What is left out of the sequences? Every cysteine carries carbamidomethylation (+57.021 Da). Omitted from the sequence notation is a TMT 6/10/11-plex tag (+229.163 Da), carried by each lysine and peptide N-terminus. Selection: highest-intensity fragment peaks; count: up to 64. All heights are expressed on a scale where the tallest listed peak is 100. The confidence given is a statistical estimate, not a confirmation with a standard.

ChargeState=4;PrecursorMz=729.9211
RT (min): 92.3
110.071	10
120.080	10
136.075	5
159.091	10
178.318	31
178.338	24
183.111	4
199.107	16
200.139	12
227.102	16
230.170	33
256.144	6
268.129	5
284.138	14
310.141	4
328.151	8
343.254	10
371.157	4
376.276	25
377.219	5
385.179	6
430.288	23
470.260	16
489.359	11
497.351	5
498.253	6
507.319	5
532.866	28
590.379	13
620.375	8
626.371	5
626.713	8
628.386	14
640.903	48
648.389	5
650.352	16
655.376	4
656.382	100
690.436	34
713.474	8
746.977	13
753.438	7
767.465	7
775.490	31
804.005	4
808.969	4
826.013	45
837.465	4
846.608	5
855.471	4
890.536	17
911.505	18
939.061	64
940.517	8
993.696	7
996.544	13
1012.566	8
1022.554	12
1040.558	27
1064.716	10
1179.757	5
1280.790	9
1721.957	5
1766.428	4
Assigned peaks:
imm(F)	120.08
imm(W)	159.09
int TP	199.11
int PE	227.10
tag ion	230.17
int PW-28	256.14
int PW	284.14
int TPE-18	310.14
int TPE	328.15
b1	343.25
y1	376.28
b2	430.29
y2	489.36
y4^2	497.35
int PETGL	498.25
y5^2	532.87
y6^2	590.38
y13^3	626.37
a4	628.39
y7^2	640.90
b4	656.38
y8^2	690.44
y9^2	746.98
b5	753.44
y10^2	775.49
y11^2	826.01
y3	846.61
y12^2	890.54
y13^2	939.06
y4	993.70
a7	1012.57
b7-18	1022.55
b7	1040.56
y5	1064.72
y6	1179.76
y7	1280.79
Top candidate: LSPEPWTPETGLVTDAFKLK [secure, 99%]
Modifications: only the fixed ones
Formula: C128[13C]12H221N26[15N]3O37
Calculated mass: 2915.6617 Da
Precursor error: -2.2 ppm
Cleavages seen: 17 of 19
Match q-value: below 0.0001

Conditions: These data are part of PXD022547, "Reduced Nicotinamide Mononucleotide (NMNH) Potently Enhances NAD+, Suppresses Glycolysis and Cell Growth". Sample source (organism): Homo sapiens. Conditions of this sample: material: cultured cells. Protease for the digest: trypsin. The peptide ions were fragmented by HCD; the mass spectrometer was Orbitrap Fusion Lumos.